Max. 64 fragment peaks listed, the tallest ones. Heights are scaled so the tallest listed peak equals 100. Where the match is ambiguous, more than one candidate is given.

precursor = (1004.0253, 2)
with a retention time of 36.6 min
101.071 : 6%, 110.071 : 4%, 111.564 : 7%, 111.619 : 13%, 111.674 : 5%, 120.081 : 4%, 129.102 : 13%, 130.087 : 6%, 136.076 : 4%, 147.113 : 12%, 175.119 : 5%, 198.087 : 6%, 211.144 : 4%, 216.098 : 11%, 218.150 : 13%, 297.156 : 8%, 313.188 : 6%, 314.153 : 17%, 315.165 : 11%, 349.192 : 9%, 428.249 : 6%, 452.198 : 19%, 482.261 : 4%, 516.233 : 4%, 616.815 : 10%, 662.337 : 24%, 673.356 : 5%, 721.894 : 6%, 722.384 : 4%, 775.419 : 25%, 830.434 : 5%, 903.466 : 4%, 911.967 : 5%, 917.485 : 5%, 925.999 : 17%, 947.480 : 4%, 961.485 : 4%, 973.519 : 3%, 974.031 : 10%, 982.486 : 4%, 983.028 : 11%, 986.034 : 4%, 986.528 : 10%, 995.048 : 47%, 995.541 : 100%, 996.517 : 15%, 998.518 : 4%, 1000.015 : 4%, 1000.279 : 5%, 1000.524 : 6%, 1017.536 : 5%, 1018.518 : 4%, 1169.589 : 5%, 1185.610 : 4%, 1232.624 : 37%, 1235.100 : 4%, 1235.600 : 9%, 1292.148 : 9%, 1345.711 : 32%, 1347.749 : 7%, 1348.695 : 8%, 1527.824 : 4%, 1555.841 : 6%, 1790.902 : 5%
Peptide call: LAQFEASRLTDLPICMAK
Certainty: confident
Precursor mass error: +1.6 ppm | Matched intensity: 40% | Cleavages seen: 11 of 17 | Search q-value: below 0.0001 | Precursor neutral mass: 2006.036 Da | Order not fixed by the main ion series: F4-R8, L9-D11
Peak annotations:
b11 1232.624
b12 1345.711
y7 775.419
y6 662.337
y4 452.198
internal PIC 314.153
y1-H2O 129.102
y2 218.150
y1 147.113
b11++ 616.815
y3 349.192
b14 1555.841
b13++ 721.894
imm(Q) 101.071
b3 313.188
y1-NH3 130.087
y16++ 911.967
b12++ 673.356
y17++ 947.480
b8 903.466
internal PICMA 516.233
imm(F) 120.081

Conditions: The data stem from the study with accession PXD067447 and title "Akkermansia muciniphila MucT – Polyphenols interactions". The sample analysed here came from Akkermansia muciniphila ATCC BAA-835. The sample: strain: MucT (ATCC BAA-835); material: cells; medium: basal medium; treatment: vehicle control; time: 12 h. Proteins were cut into peptides with trypsin. Fragmentation by HCD; spectra measured on Orbitrap Exploris 480.